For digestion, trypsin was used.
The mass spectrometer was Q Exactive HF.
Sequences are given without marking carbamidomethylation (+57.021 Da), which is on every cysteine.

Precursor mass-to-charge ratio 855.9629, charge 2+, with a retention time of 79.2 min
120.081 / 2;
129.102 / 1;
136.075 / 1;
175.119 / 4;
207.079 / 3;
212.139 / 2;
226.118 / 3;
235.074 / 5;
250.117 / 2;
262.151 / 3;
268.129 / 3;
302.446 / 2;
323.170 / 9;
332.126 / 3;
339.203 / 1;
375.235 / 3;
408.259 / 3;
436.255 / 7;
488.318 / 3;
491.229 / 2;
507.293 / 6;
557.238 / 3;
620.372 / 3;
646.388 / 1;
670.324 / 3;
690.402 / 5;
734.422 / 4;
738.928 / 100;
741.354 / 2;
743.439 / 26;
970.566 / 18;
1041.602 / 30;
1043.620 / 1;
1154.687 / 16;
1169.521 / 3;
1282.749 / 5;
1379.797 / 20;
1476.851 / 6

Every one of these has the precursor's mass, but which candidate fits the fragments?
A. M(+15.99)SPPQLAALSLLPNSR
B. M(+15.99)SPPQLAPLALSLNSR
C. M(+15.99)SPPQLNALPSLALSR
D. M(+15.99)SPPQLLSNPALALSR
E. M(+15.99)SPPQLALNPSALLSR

E, i.e. M(+15.99)SPPQLALNPSALLSR.

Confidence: 99%
Annotation:
ion	m/z
y1	175.119
a2	207.079
internal-PQ	226.118
b2	235.074
y2	262.151
b3-CH4SO	268.129
internal-PPQ	323.170
b3	332.126
internal-PQL	339.203
y3	375.235
internal-PPQL	436.255
y4	488.318
internal-PPQLA	507.293
b5	557.238
internal-PPQLAL	620.372
y6	646.388
b6	670.324
y13++	690.402
y14++	738.928
b7	741.354
y7	743.439
y9	970.566
y10	1041.602
y11	1154.687
y12	1282.749
y13	1379.797
y14	1476.851